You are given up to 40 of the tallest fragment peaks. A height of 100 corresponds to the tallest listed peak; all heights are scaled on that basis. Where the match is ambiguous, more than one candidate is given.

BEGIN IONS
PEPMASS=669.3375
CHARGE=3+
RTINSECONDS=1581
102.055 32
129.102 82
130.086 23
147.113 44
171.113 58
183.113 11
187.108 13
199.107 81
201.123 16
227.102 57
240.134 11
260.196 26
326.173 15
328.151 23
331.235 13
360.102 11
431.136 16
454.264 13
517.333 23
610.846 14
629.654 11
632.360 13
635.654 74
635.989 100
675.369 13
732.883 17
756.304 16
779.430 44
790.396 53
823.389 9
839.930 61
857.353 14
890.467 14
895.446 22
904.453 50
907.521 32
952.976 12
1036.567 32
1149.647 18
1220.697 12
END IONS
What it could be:
* TPEVDDEALEKFDK[Carboxymethyl]ALK - 75%
Peaks accounted for: 102.055 is imm. E, 129.102 is y1-H2O, 130.086 is y1-NH3, 147.113 is y1, 171.113 is a2, 199.107 is b2, 227.102 is int. PE, 260.196 is y2, 326.173 is int. PEV, 328.151 is b3, 331.235 is y3, 360.102 is int. DDE, 454.264 is y7++, 517.333 is y4, 610.846 is y10++, 632.360 is y5, 635.654 is y16+++, 635.989 is y16+++ isotope, 675.369 is y11++, 732.883 is y12++, 779.430 is y6, 790.396 is y13++, 839.930 is y14++, 857.353 is b8, 895.446 is y15-H2O++, 904.453 is y15++, 907.521 is y7, 952.976 is y16++, 1036.567 is y8, 1149.647 is y9, 1220.697 is y10

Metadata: The material is from Homo sapiens. enzyme=trypsin. The peptides were measured on Orbitrap Exploris 480.